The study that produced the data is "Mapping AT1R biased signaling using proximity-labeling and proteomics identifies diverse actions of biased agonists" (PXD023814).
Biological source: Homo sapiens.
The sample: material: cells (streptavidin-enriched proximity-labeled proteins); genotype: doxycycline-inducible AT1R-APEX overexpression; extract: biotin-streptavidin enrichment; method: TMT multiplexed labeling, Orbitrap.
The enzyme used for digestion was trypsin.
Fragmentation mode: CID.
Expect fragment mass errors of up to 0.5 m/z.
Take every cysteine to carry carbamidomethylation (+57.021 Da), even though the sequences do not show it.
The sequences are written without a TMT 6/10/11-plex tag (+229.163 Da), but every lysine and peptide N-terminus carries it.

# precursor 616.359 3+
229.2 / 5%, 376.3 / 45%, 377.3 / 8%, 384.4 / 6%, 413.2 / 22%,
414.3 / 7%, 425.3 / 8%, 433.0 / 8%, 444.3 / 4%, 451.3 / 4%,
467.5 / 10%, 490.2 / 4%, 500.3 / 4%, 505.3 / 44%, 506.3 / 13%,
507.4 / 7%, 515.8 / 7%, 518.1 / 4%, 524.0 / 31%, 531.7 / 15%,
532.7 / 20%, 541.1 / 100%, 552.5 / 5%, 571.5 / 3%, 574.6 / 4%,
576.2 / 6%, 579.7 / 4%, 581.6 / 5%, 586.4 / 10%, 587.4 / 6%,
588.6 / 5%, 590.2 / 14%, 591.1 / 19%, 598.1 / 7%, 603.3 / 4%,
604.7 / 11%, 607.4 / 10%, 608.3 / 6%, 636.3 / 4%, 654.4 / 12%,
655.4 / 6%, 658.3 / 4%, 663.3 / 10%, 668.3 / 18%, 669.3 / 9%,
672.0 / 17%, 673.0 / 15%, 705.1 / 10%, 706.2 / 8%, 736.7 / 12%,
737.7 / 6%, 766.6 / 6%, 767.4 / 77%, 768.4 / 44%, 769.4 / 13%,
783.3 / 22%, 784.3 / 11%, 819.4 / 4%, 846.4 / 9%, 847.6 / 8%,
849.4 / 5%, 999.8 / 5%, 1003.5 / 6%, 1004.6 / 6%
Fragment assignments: y(1) (376.3); y(1) M+1 (377.3); b(2) (444.3); b(7)-H2O^2 (467.5); y(2) (505.3); y(2) M+1 (506.3); b(8)-H2O^2 (524.0); y(7)-H2O^2 (531.7); b(8)^2 (532.7); y(7)^2 (541.1); b(9)^2 (590.2); b(4)-H2O (636.3); b(4) (654.4); b(4) M+1 (655.4); y(3) (668.3); y(3) M+1 (669.3); b(10)^2 (672.0); b(11)^2 (736.7); b(5) (767.4); b(5) M+1 (768.4); y(4) (783.3); y(4) M+1 (784.3)
Suggested sequence: DVPLLPSLDYEK
Estimated probability: 0.99
Measured neutral mass: 1846.055 Da
Order taken from the database: D1-V2, P3-L4, P6-L8